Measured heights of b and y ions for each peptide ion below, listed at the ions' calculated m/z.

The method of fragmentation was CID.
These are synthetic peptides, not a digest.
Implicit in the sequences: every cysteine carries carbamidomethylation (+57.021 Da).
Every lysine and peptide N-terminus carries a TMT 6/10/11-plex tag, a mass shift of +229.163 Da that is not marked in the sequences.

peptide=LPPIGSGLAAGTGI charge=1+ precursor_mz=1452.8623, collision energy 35
1321.768   4 b13,
1264.746   8 b12,
1163.699   5 b11,
1110.615   100 y13,
1106.677   11 b10,
1035.640   11 b9,
1013.563   3 y12,
964.603   8 b8,
851.519   3 b7,
803.426   2 y10,
794.497   2 b6,
746.404   2 y9,
707.465   1 b5,
650.444   3 b4

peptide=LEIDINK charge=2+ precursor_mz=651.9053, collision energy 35
960.556   29 y6,
927.535   11 b6,
831.514   36 y5,
813.492   16 b5,
718.430   32 y4,
700.408   100 b4,
603.403   94 y3,
585.381   17 b3,
490.319   22 y2,
472.297   46 b2,
376.276   14 y1,
343.254   18 b1

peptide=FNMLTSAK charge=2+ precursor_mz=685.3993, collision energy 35
994.523   52 b7,
993.560   69 y7,
923.486   18 b6,
879.517   35 y6,
836.454   40 b5,
748.477   66 y5,
735.406   74 b4,
635.393   100 y4,
622.322   66 b3,
534.345   57 y3,
491.282   51 b2,
447.313   22 y2,
377.239   42 b1,
376.276   47 y1

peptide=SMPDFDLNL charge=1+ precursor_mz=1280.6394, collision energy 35
1149.545   41 b8,
1035.502   28 b7,
964.444   7 y8,
922.418   100 b6,
833.404   12 y7,
807.391   9 b5,
660.322   47 b4,
448.243   13 b2

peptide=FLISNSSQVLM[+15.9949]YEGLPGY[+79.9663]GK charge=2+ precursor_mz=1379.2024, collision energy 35
1953.923   5 y15,
1928.004   54 b15,
1866.891   7 y14,
1814.920   11 b14,
1779.859   3 y13,
1757.898   21 b13,
1651.800   8 y12,
1628.856   9 b12,
1552.732   13 y11,
1465.792   19 b11,
1439.648   20 y10,
1318.757   39 b10,
1292.613   24 y9,
1205.673   38 b9,
1191.087   6 y19^2,
1134.545   9 y18^2,
1129.549   5 y8,
1106.604   15 b8,
1078.003   7 y17^2,
1034.487   3 y16^2,
1000.507   41 y7,
978.546   3 b7,
977.465   3 y15^2,
943.485   4 y6,
933.949   2 y14^2,
891.514   11 b6,
830.401   100 y5,
826.404   3 y12^2,
804.482   11 b5,
776.870   3 y11^2,
733.348   15 y4,
690.439   9 b4,
676.327   5 y3,
603.407   12 b3,
490.323   7 b2,
433.297   8 y2

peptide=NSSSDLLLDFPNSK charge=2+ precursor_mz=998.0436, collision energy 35
1651.874   4 y13,
1619.811   2 b13,
1564.842   2 y12,
1532.779   2 b12,
1477.810   2 y11,
1390.778   4 y10,
1321.684   17 b10,
1275.751   25 y9,
1174.615   85 b9,
1162.667   9 y8,
1059.588   16 b8,
1049.583   16 y7,
946.504   23 b7,
936.499   21 y6,
833.420   21 b6,
821.472   100 y5,
720.336   47 b5,
674.403   38 y4,
605.309   4 b4,
577.351   4 y3,
518.277   2 b3,
463.308   5 y2,
431.245   2 b2,
376.276   9 y1,
344.213   2 b1

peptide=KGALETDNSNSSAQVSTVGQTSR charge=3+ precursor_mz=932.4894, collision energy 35
1967.890   1 y19,
1838.848   4 y18,
1737.800   1 y17,
1733.907   3 b13,
1622.773   13 y16,
1575.838   1 b11,
1508.730   6 y15,
1488.806   3 b10,
1421.698   8 y14,
1374.763   4 b9,
1311.175   7 b22^2,
1307.655   15 y13,
1287.731   4 b8,
1220.623   21 y12,
1217.135   15 b20^2,
1173.688   13 b7,
1153.105   8 b19^2,
1133.591   24 y11,
1124.595   15 b18^2,
1076.509   3 y21^2,
1075.061   12 b17^2,
1062.554   31 y10,
1058.661   6 b6,
981.021   84 b15^2,
957.613   9 b5,
867.457   43 b13^2,
835.427   90 y8,
828.571   5 b4,
788.423   26 b11^2,
754.869   1 y15^2,
748.395   22 y7,
744.907   40 b10^2,
715.487   4 b3,
687.885   21 b9^2,
654.331   2 y13^2,
647.347   17 y6,
644.450   21 b2,
587.428   100 b1,
548.279   52 y5,
531.781   4 y10^2,
491.257   5 y4,
479.310   18 b5^2,
414.789   5 b4^2,
374.701   1 y7^2,
363.199   6 y3,
358.247   4 b3^2,
294.218   1 b1^2

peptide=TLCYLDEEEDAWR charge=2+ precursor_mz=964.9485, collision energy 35
1754.778   6 b12,
1598.679   16 y12,
1568.699   17 b11,
1497.662   59 b10,
1485.595   18 y11,
1382.635   14 b9,
1325.564   18 y10,
1253.592   22 b8,
1162.501   19 y9,
1124.550   23 b7,
1049.417   21 y8,
995.507   100 b6,
934.390   77 y7,
880.480   30 b5,
805.348   20 y6,
767.396   23 b4,
676.305   22 y5,
604.333   21 b3,
547.262   15 y4,
525.212   2 y8^2,
444.302   12 b2,
432.235   51 y3,
361.198   2 y2,
331.218   10 b1

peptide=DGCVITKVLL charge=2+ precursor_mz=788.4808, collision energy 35
1232.707   9 b7,
1231.765   14 y9,
1174.743   6 y8,
1014.712   7 y7,
915.644   14 y6,
875.449   7 b6,
802.560   15 y5,
774.402   15 b5,
722.934   87 b9^2,
701.512   10 y4,
666.391   100 b8^2,
661.318   16 b4,
616.857   67 b7^2,
562.249   14 b3,
458.326   1 y6^2,
402.219   4 b2,
401.784   1 y5^2,
345.197   14 b1,
344.254   1 y3

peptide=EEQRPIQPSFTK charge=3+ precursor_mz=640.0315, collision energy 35
1146.672   4 y8,
1110.610   2 b7,
808.477   19 y5,
780.441   3 y11^2,
772.415   5 b4,
721.385   2 b10^2,
715.919   24 y10^2,
711.424   3 y4,
651.890   1 y9^2,
624.392   4 y3,
616.314   3 b3,
604.335   100 b8^2,
555.809   12 b7^2,
491.780   1 b6^2,
488.255   14 b2,
477.323   8 y2,
404.742   2 y5^2,
386.711   10 b4^2,
376.276   3 y1,
359.213   3 b1

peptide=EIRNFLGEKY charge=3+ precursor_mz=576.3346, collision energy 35
1188.657   1 b8,
1099.599   5 y7,
1002.593   3 b6,
985.556   13 y6,
889.509   1 b5,
838.487   15 y5,
773.461   1 b9^2,
725.403   100 y4,
684.896   48 y9^2,
668.382   11 y3,
628.398   5 b3,
594.832   32 b8^2,
539.339   35 y2,
530.311   8 b7^2,
501.800   16 b6^2,
493.281   3 y6^2,
472.297   8 b2,
445.258   9 b5^2,
371.724   20 b4^2,
363.205   8 y4^2,
359.213   21 b1,
314.703   17 b3^2

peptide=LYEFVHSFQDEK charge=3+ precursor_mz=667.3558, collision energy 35
1119.563   4 y7,
1105.588   1 b7,
1018.556   9 b6,
982.504   55 y6,
895.472   46 y5,
881.497   100 b5,
829.407   5 y11^2,
812.896   17 b11^2,
782.429   37 b4,
748.404   93 y4,
747.875   5 y10^2,
690.861   35 b9^2,
683.354   6 y9^2,
635.360   24 b3,
626.832   7 b8^2,
620.345   47 y3,
609.819   2 y8^2,
560.285   21 y7^2,
553.298   42 b7^2,
509.782   36 b6^2,
506.318   12 b2,
505.318   48 y2,
491.756   2 y6^2,
376.276   18 y1,
374.706   1 y4^2,
343.254   3 b1

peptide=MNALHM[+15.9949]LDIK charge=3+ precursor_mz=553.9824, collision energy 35
864.506   22 y5,
796.434   26 b5,
717.471   74 y4,
659.375   100 b4,
642.836   22 b9^2,
604.387   74 y3,
586.294   91 b8^2,
546.291   13 b3,
528.780   43 b7^2,
501.286   22 y6^2,
489.360   65 y2,
472.238   91 b6^2,
432.757   9 y5^2,
398.720   87 b5^2,
376.276   61 y1